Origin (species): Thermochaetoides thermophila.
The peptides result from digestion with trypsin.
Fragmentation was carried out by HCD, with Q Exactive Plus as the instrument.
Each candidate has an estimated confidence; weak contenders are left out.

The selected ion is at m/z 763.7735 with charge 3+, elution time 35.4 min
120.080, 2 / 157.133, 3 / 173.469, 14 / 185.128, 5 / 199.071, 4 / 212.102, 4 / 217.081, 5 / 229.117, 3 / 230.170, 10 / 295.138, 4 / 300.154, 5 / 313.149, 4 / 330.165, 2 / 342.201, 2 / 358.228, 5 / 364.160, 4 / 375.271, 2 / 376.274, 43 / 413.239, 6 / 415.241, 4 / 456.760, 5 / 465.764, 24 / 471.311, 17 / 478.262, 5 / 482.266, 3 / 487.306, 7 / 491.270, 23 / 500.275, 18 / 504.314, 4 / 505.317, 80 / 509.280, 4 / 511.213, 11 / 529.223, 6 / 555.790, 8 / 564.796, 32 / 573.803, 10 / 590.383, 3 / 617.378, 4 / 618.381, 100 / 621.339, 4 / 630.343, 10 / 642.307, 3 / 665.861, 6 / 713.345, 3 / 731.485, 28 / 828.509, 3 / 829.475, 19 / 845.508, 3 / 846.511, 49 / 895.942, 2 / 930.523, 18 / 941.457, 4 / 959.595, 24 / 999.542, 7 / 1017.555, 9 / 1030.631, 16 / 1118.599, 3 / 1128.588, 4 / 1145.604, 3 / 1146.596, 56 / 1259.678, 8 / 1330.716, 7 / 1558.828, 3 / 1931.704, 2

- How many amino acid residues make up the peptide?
  The peptide has 16 residues.

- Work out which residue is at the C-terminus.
  Lysine (K)

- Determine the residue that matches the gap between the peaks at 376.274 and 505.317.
  The spacing comes out at 129.043. That corresponds to glutamate (E), residue mass 129.043.

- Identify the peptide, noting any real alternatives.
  {"[+229.1629]-QLFPNTSELALDLLEK[+229.1629]": "firm"}

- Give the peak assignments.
  376.274 -> y1, 505.317 -> y2, 731.485 -> y4, 846.511 -> y5, 959.595 -> y6, 1030.631 -> y7, 358.228 -> b1, 471.311 -> b2, 618.381 -> b3, 829.475 -> b5, 930.523 -> b6, 1017.555 -> b7, 1146.596 -> b8, 1259.678 -> b9, 1330.716 -> b10, 1558.828 -> b12, 487.306 -> y2-H2O, 999.542 -> b7-H2O, 1128.588 -> b8-H2O, 590.383 -> a3, 1118.599 -> a8, 157.133 -> int LA-CO, 185.128 -> int LA, 199.071 -> int SE-H2O, 212.102 -> int PN, 217.081 -> int SE, 229.117 -> int LD, 295.138 -> int PNT-H2O, 300.154 -> int ALD, 313.149 -> int PNT, 330.165 -> int SEL, 342.201 -> int LDL, 413.239 -> int LALD, 529.223 -> int PNTSE, 642.307 -> int PNTSEL, 120.080 -> imm(F), 230.170 -> tag ion

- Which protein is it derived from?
  Mitogen-activated protein kinase (CTHT_0048470, G0SB08, Chaetomium thermophilum), residues 273 to 288.

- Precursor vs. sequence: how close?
  The computed m/z is 763.7751; the error is therefore -2.0 ppm.